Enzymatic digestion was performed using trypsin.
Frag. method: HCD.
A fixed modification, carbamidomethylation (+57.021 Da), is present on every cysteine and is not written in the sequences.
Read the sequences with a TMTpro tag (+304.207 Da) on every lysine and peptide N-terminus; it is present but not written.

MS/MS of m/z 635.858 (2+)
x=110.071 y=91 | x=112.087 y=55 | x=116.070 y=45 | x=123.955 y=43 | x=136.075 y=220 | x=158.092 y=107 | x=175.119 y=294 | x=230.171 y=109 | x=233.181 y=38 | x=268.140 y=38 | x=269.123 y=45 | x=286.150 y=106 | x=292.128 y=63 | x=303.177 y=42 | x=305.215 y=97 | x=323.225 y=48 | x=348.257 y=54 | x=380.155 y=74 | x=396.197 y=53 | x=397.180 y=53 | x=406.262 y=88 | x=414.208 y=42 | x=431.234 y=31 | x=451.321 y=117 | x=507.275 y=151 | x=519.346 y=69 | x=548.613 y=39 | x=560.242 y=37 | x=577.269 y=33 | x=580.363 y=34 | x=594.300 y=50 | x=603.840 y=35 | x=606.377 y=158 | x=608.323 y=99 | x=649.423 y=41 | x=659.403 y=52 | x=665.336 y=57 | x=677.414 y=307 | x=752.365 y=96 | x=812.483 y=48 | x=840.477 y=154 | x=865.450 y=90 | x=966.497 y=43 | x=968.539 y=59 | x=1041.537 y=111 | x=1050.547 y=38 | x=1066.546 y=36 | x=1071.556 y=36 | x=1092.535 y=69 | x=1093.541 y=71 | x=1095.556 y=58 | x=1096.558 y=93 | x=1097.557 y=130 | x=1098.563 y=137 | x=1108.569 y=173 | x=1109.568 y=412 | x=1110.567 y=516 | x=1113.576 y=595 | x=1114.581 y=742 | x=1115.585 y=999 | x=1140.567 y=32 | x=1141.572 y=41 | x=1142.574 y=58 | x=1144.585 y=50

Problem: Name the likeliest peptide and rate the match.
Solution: TLSAYQQR
Reliability: 99%

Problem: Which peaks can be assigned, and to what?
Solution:
m/z 175.119: y(1)
m/z 303.177: y(2)
m/z 431.234: y(3)
m/z 594.300: y(4)
m/z 665.336: y(5)
m/z 752.365: y(6)
m/z 865.450: y(7)
m/z 406.262: b(1)
m/z 519.346: b(2)
m/z 606.377: b(3)
m/z 677.414: b(4)
m/z 840.477: b(5)
m/z 968.539: b(6)
m/z 158.092: y(1)-NH3
m/z 286.150: y(2)-NH3
m/z 414.208: y(3)-NH3
m/z 577.269: y(4)-NH3
m/z 659.403: b(4)-H2O
m/z 649.423: a(4)
m/z 812.483: a(5)
m/z 112.087: imm(R-NH3)
m/z 136.075: imm(Y)
m/z 305.215: intact tag